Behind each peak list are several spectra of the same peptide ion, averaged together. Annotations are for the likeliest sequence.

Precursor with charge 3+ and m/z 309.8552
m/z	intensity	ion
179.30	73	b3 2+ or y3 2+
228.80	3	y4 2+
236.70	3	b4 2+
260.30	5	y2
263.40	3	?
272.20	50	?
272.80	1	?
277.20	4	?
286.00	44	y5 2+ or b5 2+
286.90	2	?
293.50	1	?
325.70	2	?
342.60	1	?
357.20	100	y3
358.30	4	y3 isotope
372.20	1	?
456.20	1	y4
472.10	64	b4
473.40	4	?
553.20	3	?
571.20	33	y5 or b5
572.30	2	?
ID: DKLDVPIK
Conf.: very high
Other contenders: nothing close
Modified residues: none
Molecular formula: C42H74N10O13
Intensity explained: 82%
Bond coverage: 3 of 7

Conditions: The sample material stems from Escherichia coli. Ion dissociation was performed by CID. MS2 resolution: low (0.5 m/z tolerance).